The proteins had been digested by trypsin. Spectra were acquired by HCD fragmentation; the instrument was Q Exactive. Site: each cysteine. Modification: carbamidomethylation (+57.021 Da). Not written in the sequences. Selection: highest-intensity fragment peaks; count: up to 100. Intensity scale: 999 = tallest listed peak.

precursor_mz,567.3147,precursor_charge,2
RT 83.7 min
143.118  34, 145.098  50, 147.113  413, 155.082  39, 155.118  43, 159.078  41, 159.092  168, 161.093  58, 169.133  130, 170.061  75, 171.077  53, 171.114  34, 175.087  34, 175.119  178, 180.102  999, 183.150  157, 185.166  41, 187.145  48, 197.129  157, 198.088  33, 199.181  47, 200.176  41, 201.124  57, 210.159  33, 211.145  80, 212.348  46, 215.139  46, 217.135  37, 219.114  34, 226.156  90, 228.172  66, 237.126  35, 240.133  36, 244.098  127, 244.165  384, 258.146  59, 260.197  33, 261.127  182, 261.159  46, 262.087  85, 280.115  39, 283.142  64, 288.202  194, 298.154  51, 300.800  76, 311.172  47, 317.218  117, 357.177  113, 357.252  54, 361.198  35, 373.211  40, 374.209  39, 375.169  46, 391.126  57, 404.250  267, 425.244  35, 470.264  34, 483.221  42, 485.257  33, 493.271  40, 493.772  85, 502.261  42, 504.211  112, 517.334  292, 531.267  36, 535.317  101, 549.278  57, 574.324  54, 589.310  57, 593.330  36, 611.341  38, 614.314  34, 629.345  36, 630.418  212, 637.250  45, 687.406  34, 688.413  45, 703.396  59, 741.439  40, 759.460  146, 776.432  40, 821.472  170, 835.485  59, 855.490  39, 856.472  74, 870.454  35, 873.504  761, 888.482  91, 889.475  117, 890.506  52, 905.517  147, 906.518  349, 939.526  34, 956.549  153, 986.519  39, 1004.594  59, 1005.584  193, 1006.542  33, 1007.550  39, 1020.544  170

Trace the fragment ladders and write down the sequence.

Given a precursor m/z of 567.3147 and a charge of 2+, the neutral mass equals 1132.615 Da.

y ladder (C-terminus first), start = water + proton (19.018):
y1 147.113: +128.095 = K
y2 260.197: +113.084 = L/I
y3 317.218: +57.021 = G
y4 404.250: +87.032 = S
y5 517.334: +113.084 = L/I
y6 630.418: +113.084 = L/I
y7 759.460: +129.042 = E
y8 873.504: +114.044 = N
y9 1020.544: +147.040 = M(+15.99)
End of the y ladder to MH+: 113.08 = L/I

The b-ion series, read from the N-terminus, with a start of 1.007 (one proton):
b2 261.127: +260.120 = a gap that fits L/I + M(+15.99), or P + Y (order open)
b3 375.169: +114.042 = N
b4 504.211: +129.042 = E

IM[Oxidation]NEILSGIK matches; calculated mass 1132.616 Da. The masses do not tell L from I, so that choice is not read from the ladders.

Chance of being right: 0.99
Assigned peaks: 147.113: y1+, 197.129: b2-CH4SO+, 240.133: internal LSG-H2O, 258.146: internal LSG, 260.197: y2+, 261.127: b2+, 311.172: b3-CH4SO+, 317.218: y3+, 357.177: internal NEI, 375.169: b3+, 391.126: internal M[Oxidation]NE, 404.250: y4+, 470.264: internal NEIL, 502.261: y9-NH3++, 504.211: b4+, 517.334: y5+, 535.317: parent-CH4SO++, 630.418: y6+, 759.460: y7+, 855.490: y8-H2O+, 856.472: y8-NH3+, 873.504: y8+, 1020.544: y9+